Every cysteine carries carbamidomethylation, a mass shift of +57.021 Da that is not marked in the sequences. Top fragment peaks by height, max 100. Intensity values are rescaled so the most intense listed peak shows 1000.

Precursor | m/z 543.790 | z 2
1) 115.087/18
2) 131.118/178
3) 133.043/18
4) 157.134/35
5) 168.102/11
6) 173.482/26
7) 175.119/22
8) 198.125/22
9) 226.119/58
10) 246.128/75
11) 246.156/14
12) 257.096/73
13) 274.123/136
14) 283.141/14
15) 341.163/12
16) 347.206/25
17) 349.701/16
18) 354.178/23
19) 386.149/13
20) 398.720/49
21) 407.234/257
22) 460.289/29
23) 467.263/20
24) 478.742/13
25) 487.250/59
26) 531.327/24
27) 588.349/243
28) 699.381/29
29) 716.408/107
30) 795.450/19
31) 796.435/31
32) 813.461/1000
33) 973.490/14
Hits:
1. ICPQGAITAR, 99%
PTMs: only the fixed ones
Share of listed intensity explained: 86%
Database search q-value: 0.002
Protein's organism: Nitratidesulfovibrio vulgaris
Neutral mass: 1085.565 Da
Residues the ladder does not order: none
Fragment assignments: 133.043: Imm-C(cam) | 175.119: y1 | 198.125: internal PQ-CO | 226.119: internal PQ | 246.128: a2 | 246.156: y2 | 274.123: b2 | 283.141: internal PQG | 347.206: y3 | 349.701: y7-H2O++ | 354.178: internal PQGA | 386.149: internal CPQ | 398.720: y8-NH3++ | 407.234: y8++ | 460.289: y4 | 467.263: internal PQGAI | 487.250: y9++ | 531.327: y5 | 588.349: y6 | 699.381: y7-NH3 | 716.408: y7 | 795.450: y8-H2O | 796.435: y8-NH3 | 813.461: y8 | 973.490: y9

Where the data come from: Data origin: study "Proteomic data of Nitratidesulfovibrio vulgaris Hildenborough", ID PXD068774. The sample derives from Nitratidesulfovibrio vulgaris str. Hildenborough. Sample details: strain: Hildenborough DSM 644; material: whole cell pellet; treatment: no sulfamethoxazole; dose: 0 µM; medium: hydrogen, acetate, sulfate; time: day 31, late stationary phase; extract: tryptic digest of crude extract. Enzyme: trypsin. The measurements used Orbitrap Fusion as the mass spectrometer and HCD for fragmentation.